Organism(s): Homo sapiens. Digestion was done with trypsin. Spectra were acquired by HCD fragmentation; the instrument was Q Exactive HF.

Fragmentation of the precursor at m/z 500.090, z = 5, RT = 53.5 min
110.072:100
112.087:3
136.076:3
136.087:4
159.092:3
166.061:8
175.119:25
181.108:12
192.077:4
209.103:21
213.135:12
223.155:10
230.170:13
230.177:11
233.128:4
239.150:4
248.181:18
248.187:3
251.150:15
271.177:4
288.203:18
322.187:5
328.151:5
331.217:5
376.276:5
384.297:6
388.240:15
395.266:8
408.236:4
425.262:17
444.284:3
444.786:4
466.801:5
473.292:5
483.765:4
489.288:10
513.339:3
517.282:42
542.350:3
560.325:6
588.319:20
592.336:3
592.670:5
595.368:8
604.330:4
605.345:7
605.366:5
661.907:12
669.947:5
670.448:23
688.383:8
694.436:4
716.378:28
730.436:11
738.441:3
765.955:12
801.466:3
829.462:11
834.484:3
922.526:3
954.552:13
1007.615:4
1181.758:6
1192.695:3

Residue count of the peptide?
Length: 20 residues.

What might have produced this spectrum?
#1 [TMT6plex]-TGEAQIHAHLVRPYVGIHLR [0.99]

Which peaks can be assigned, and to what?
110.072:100 imm(H)
112.087:3 imm(R-NH3)
136.076:3 imm(Y)
136.087:4 ?
159.092:3 ?
166.061:8 ?
175.119:25 y1
181.108:12 int HA-CO
192.077:4 ?
209.103:21 int HA
213.135:12 y3^2+
223.155:10 int IH-CO
230.170:13 intact tag
230.177:11 ?
233.128:4 ?
239.150:4 ?
248.181:18 ?
248.187:3 ?
251.150:15 int IH
271.177:4 y2-NH3
288.203:18 y2
322.187:5 int IHA
328.151:5 ?
331.217:5 b1
376.276:5 ?
384.297:6 ?
388.240:15 b2
395.266:8 ?
408.236:4 y3-NH3
425.262:17 y3
444.284:3 ?
444.786:4 ?
466.801:5 ?
473.292:5 ?
483.765:4 b7^2+
489.288:10 a3
513.339:3 ?
517.282:42 b3
542.350:3 ?
560.325:6 a4
588.319:20 b4
592.336:3 ?
592.670:5 ?
595.368:8 y5
604.330:4 ?
605.345:7 ?
605.366:5 y10^2+
661.907:12 y11^2+
669.947:5 ?
670.448:23 ?
688.383:8 a5
694.436:4 y6
716.378:28 b5
730.436:11 y12^2+
738.441:3 ?
765.955:12 y13^2+
801.466:3 a6
829.462:11 b6
834.484:3 y14^2+
922.526:3 ?
954.552:13 y8
1007.615:4 ?
1181.758:6 ?
1192.695:3 y10-NH3

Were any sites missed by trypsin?
Zero.